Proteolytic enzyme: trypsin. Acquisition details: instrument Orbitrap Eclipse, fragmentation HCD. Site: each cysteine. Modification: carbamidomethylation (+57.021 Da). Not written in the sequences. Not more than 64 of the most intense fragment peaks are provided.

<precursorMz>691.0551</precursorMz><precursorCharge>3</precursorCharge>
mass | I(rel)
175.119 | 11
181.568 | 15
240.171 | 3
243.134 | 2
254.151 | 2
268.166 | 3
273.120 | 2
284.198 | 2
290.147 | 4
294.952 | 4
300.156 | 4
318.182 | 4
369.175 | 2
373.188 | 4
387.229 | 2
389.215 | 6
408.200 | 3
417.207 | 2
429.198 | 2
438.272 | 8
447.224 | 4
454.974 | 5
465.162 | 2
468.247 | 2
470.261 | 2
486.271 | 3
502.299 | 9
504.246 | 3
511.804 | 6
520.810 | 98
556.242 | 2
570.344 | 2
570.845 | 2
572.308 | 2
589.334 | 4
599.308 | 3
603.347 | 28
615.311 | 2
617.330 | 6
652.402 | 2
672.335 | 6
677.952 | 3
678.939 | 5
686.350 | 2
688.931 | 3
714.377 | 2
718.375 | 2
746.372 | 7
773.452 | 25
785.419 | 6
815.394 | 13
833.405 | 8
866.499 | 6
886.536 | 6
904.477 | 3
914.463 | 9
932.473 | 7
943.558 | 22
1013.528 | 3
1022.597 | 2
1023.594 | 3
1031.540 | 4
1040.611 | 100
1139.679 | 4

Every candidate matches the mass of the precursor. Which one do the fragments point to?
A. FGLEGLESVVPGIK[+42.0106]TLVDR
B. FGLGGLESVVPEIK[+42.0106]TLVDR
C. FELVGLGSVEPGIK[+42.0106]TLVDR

Option A: FGLEGLESVVPGIK[+42.0106]TLVDR. The b and y ion matches total 21 for A, 10 for B and 13 for C.

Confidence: 0.99
Assigned peaks: 175.119 [y1] | 243.134 [LE internal] | 254.151 [VPG internal] | 268.166 [PGI internal] | 273.120 [y2-NH3] | 284.198 [IK[+42.0106] internal] | 290.147 [y2] | 300.156 [GLE internal] | 318.182 [b3] | 387.229 [y6++] | 389.215 [y3] | 429.198 [EGLE internal] | 438.272 [PGIK[+42.0106] internal] | 447.224 [b4] | 502.299 [y4] | 504.246 [b5] | 511.804 [y9-H2O++] | 520.810 [y9++] | 570.344 [y10++] | 570.845 [y10++ 13C] | 589.334 [a6] | 603.347 [y5] | 617.330 [b6] | 652.402 [PGIK[+42.0106]TL internal] | 718.375 [a7] | 746.372 [b7] | 773.452 [y6] | 815.394 [b8-H2O] | 833.405 [b8] | 886.536 [y7] | 904.477 [a9] | 914.463 [b9-H2O] | 932.473 [b9] | 943.558 [y8] | 1013.528 [b10-H2O] | 1022.597 [y9-H2O] | 1023.594 [y9-H2O 13C] | 1031.540 [b10] | 1040.611 [y9] | 1139.679 [y10]